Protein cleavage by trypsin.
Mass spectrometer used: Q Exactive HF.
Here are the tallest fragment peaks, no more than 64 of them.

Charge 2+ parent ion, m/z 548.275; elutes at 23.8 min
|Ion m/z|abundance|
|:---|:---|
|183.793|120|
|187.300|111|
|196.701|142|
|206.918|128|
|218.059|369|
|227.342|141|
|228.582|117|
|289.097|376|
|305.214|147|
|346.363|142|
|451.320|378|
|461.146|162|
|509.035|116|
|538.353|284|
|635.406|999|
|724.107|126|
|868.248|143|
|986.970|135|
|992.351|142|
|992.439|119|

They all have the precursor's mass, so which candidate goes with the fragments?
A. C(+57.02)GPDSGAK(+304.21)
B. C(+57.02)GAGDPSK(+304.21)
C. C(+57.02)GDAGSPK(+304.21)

Candidate B. Matching the b and y ions to the spectrum gives 2 for A, 6 for B and 4 for C.

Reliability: secure, 98%
Peak annotations:
| m/z | ion |
|---|---|
| 218.059 | b2 |
| 289.097 | b3 |
| 305.214 | tag ion |
| 451.320 | y1 |
| 461.146 | b5 |
| 538.353 | y2 |
| 635.406 | y3 |